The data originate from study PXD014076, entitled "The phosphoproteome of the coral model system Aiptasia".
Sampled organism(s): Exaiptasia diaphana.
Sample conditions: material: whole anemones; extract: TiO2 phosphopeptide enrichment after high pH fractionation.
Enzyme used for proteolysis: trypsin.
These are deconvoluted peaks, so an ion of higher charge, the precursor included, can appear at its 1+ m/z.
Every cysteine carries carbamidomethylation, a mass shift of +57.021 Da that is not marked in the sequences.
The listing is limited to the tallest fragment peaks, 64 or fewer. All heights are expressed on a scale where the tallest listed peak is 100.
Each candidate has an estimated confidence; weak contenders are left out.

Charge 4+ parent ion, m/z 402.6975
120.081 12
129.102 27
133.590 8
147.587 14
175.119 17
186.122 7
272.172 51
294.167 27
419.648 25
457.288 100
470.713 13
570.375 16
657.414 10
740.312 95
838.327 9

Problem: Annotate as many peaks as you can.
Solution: 175.12 -> y(1)+ +R, 272.17 -> y(2)+ +P, 457.29 -> y(4)+ +GK, 570.38 -> y(5)+ +I, 294.17 -> b(2)+ +RH, 147.59 -> b(2)++, 419.65 -> b(6)++, 740.31 -> b(6)-H3PO4+, 470.71 -> b(8)-H3PO4++, 186.12 -> GK internal, 120.08 -> imm. F

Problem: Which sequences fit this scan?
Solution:
- RHS[Phospho]FDDISIGKPR - 0.99

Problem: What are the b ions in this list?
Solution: b2 and b6.